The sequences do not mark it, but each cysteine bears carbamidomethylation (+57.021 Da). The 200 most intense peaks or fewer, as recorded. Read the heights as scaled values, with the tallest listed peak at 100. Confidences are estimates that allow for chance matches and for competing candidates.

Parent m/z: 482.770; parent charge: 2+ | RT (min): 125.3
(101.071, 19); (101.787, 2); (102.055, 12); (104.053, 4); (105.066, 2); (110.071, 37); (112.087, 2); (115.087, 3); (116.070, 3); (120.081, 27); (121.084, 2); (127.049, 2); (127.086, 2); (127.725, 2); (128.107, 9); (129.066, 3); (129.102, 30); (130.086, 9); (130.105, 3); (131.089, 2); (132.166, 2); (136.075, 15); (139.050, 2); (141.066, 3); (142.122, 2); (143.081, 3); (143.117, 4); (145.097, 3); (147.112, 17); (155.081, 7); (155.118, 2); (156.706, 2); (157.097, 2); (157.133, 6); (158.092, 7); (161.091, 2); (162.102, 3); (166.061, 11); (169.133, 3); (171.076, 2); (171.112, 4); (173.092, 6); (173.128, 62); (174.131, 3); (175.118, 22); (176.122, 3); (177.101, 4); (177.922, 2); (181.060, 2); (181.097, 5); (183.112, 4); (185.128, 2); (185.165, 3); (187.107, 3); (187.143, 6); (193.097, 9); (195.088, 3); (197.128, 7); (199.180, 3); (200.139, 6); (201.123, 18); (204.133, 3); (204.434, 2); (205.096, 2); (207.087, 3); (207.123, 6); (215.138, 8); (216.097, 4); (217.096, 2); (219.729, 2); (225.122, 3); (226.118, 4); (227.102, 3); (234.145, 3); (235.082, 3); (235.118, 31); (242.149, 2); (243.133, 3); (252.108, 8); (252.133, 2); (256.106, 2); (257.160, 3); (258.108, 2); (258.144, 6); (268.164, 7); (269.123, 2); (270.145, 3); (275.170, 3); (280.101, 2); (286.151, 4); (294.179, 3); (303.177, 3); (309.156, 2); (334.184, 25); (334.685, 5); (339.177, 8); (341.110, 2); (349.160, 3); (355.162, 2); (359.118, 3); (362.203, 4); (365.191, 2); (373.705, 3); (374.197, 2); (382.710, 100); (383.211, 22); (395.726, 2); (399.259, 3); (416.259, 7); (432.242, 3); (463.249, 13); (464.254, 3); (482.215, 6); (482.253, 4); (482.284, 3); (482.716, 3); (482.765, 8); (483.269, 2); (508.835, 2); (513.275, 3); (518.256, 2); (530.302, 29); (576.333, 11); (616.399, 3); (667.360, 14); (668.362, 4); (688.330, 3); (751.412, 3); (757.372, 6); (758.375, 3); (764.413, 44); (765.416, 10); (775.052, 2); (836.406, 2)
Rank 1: TVPHNLQR
Match probability: 99%
Molecular formula: C41H69N15O12; Calculated monoisotopic mass: 963.5250 Da; Matched intensity: 54%; Backbone bonds with an ion: 7 of 7; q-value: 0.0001; Protein: Bm6544 (Bm6544, A0A0I9N4S2); Position in protein: 556-563; Species: Brugia malayi; Observed mass: 963.525 Da; Residues the ladder does not order: none
Fragment assignments: 101.071 is immonium Q | 110.071 is immonium H | 112.087 is immonium R-NH3 | 158.092 is y1-NH3 | 169.133 is int(VP-CO) | 173.128 is a2 | 174.131 is a2 iso1 | 175.118 is y1 | 176.122 is y1 iso1 | 183.112 is b2-H2O | 197.128 is int(VP) | 201.123 is b2 | 207.123 is int(PH-CO) | 235.118 is int(PH) | 242.149 is int(LQ) | 252.108 is int(HN) | 286.151 is y2-NH3 | 303.177 is y2 | 334.184 is y5++ | 334.685 is y5++ iso1 | 349.160 is int(PHN) | 365.191 is int(HNL) | 374.197 is y6-NH3++ | 382.710 is y6++ | 383.211 is y6++ iso1 | 416.259 is y3 | 432.242 is y7++ | 482.765 is prec++ | 483.269 is prec++ iso1 | 513.275 is y4-NH3 | 530.302 is y4 | 667.360 is y5 | 668.362 is y5 iso1 | 764.413 is y6 | 765.416 is y6 iso1

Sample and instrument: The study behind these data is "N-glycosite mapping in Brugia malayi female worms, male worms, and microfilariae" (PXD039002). Source organism: Brugia malayi. Sample conditions: material: whole worms; time: adult male; treatment: PNGase F deglycosylation in 18O water; extract: total tryptic peptides (no enrichment). The peptides result from digestion with trypsin. The instrument used was Q Exactive.